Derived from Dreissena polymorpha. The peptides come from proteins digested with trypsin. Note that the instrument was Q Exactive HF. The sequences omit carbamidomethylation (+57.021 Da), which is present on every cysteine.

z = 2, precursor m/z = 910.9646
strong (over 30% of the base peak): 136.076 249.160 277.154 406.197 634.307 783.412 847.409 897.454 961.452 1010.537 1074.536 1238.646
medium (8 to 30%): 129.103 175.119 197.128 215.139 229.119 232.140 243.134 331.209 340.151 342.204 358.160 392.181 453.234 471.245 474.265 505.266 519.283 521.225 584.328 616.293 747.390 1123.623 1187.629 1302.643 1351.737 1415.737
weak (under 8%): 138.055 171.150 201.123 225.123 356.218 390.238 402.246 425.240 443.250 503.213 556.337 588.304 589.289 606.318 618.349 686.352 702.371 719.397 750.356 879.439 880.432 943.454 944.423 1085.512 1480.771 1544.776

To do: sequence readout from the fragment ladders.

Neutral mass 1819.915 Da (precursor m/z 910.9646, 2+).

y-ion series, C-terminus onward, starting at 19.018 (water plus a proton):
y1 175.119: +156.101 = R
y2 232.140: +57.021 = G
y3 331.209: +99.069 = V
y4 402.246: +71.037 = A
y(n) 750.356: +348.110 = an unread stretch
y(n) 847.409: +97.053 = P
y(n) 961.452: +114.043 = N
y(n) 1074.536: +113.084 = L/I
y(n) 1187.629: +113.093 = L/I
y(n) 1302.643: +115.014 = D
y(n) 1415.737: +113.094 = L/I
y(n) 1544.776: +129.039 = E
From the last y ion up to MH+: 276.15 = a mass that would fit L/I + Y

The b-ion series, read from the N-terminus, with a start of 1.007 (one proton):
b2 277.154: +276.147 = a mass that would fit L/I + Y
b3 406.197: +129.043 = E
b4 519.283: +113.086 = L/I
b5 634.307: +115.024 = D
b6 747.390: +113.083 = L/I

These steps get as far as <gap 276.147>ELDLLNP<gap 348.110>AVGR, leaving the gaps open. L is written for L/I.

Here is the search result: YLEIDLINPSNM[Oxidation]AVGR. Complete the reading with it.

The gap of 276.147 is YL, calculated 276.147.
The gap of 348.110 is SNM[Oxidation], calculated 348.110.
Total: 1819.914 Da calculated, 1819.915 Da from the precursor.

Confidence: 99%
Ions assigned: 175.119 y1, 232.140 y2, 331.209 y3, 402.246 y4, 750.356 y7, 847.409 y8, 961.452 y9, 1074.536 y10, 1187.629 y11, 1302.643 y12, 1415.737 y13, 1544.776 y14, 277.154 b2, 406.197 b3, 519.283 b4, 634.307 b5, 747.390 b6, 783.412 y8-CH4SO, 897.454 y9-CH4SO, 944.423 y9-NH3, 1010.537 y10-CH4SO, 1123.623 y11-CH4SO, 1238.646 y12-CH4SO, 1351.737 y13-CH4SO, 1480.771 y14-CH4SO, 616.293 b5-H2O, 249.160 a2, 719.397 a6, 201.123 ID-CO internal, 215.139 LE-CO internal, 225.123 LE-H2O internal, 229.119 ID internal, 243.134 LE internal, 340.151 EID-H2O internal, 342.204 IDL internal, 356.218 LEI internal, 358.160 EID internal, 471.245 LEID internal, 136.076 immonium Y